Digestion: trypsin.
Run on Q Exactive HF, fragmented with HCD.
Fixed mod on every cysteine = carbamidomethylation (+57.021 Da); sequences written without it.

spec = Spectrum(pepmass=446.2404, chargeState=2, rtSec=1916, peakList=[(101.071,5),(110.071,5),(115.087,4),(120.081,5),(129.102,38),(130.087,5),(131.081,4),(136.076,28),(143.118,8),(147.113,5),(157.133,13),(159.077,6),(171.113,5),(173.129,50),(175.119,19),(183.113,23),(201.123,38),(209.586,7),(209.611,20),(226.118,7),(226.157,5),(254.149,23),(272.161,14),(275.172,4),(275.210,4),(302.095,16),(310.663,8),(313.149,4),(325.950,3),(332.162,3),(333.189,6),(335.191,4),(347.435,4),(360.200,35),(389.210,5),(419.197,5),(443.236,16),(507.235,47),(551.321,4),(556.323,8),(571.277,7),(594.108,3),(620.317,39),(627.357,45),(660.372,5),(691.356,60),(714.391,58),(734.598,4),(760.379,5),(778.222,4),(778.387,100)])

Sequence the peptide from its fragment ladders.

The neutral mass of the precursor (m/z 446.2404, 2+) is 890.466 Da.

Here is the y series, read from the C-terminus and starting from water plus a proton (19.018):
y1 175.119: +156.101 = R
y3 360.200: +185.081 = perhaps A + N, or G + Q (order unknown)
y4 507.235: +147.035 = M(+15.99)
y5 620.317: +113.082 = L/I
y6 691.356: +71.039 = A
y7 778.387: +87.031 = S
Delta mass, final y ion to intact peptide (MH+): 113.09 = L/I

b series read N-terminus first; origin at a proton (1.007):
b2 201.123: +200.116 = perhaps L/I + S, or T + V (order unknown)
b3 272.161: +71.038 = A

Together the steps give LSALM[+15.9949][gap 185.081]R, with each open stretch written as its mass. L is written for L/I.

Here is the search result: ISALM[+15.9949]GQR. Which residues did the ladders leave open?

185.081 = GQ (calculated 185.080)
The peptide's calculated mass is 890.464 Da.

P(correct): 99%
Interpreted peaks:
175.119 y1 +R
360.200 y3 +GQ
507.235 y4 +M[+15.9949]
620.317 y5 +L
310.663 y5(2+)
691.356 y6 +A
778.387 y7 +S
201.123 b2 +IS
272.161 b3 +A
443.236 y4-CH4SO
556.323 y5-CH4SO
627.357 y6-CH4SO
714.391 y7-CH4SO
760.379 y7-H2O
183.113 b2-H2O
254.149 b3-H2O
173.129 a2
131.081 int. SA-CO
159.077 int. SA
332.162 int. ALM[+15.9949]
419.197 int. SALM[+15.9949]
101.071 imm. Q